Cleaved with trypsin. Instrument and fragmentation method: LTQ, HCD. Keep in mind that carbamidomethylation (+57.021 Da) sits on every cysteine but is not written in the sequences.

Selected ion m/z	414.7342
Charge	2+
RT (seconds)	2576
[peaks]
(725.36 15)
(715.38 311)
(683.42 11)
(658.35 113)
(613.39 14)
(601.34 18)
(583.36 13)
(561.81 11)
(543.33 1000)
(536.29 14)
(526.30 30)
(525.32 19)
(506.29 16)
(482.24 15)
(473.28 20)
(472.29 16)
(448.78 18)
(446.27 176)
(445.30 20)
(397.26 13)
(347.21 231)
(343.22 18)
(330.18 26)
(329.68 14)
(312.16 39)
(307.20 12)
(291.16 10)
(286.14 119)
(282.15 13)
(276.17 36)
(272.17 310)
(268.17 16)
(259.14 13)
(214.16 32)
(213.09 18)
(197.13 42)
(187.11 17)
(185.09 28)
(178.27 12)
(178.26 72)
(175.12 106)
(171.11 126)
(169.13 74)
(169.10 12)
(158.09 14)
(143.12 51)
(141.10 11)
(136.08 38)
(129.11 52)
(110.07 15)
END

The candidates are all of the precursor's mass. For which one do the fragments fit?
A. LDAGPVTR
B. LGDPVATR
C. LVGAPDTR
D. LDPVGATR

The answer is B, LGDPVATR. Counting the matched b and y ions gives 4 for A, 11 for B, 3 for C and 4 for D.

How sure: 99%
Labelled peaks:
175.12,y1
276.17,y2
347.21,y3
446.27,y4
543.33,y5
272.17,y5²⁺
658.35,y6
329.68,y6²⁺
715.38,y7
171.11,b2
286.14,b3
158.09,y1-NH3
259.14,y2-NH3
330.18,y3-NH3
525.32,y5-H2O
526.30,y5-NH3
143.12,a2
169.13,internal PV-CO
185.09,internal DP-CO
197.13,internal PV
213.09,internal DP
268.17,internal PVA